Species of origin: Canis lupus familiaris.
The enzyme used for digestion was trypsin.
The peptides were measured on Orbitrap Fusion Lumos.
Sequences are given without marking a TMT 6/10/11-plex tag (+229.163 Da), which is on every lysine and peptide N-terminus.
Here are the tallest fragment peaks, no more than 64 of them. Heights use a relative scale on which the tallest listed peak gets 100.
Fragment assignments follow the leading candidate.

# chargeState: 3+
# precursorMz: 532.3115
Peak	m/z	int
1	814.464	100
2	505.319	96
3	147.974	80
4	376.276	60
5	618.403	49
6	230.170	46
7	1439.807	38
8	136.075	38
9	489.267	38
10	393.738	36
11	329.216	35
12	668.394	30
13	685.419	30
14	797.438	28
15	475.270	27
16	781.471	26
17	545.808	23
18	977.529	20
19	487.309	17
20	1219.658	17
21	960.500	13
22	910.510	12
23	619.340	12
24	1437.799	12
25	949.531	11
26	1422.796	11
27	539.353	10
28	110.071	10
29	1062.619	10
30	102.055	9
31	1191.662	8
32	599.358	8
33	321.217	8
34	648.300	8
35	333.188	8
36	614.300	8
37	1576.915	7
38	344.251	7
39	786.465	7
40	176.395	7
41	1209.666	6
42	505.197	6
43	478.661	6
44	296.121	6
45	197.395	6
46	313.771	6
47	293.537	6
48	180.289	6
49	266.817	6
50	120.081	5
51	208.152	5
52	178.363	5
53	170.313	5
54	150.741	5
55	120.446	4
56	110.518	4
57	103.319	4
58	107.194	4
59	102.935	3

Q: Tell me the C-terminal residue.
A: It is lysine (K).

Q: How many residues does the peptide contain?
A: 9 amino acid residues.

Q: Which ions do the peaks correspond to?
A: 376.276 [y1 +K]; 505.319 [y2 +E]; 618.403 [y3 +L]; 781.471 [y4 +Y]; 910.510 [y5 +E]; 1209.666 [y8 +GLE]; 685.419 [b4]; 814.464 [b5 +E]; 977.529 [b6 +Y]; 489.267 [b6(2+)]; 545.808 [b7(2+) +L]; 1219.658 [b8 +E]; 487.309 [y2-H2O]; 539.353 [b3-NH3]; 668.394 [b4-NH3]; 797.438 [b5-NH3]; 960.500 [b6-NH3]; 786.465 [a5]; 949.531 [a6]; 1191.662 [a8]; 102.055 [imm(E)]; 136.075 [imm(Y)]; 230.170 [intact tag]

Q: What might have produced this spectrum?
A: RGLEEYLEK
ID confidence: 99%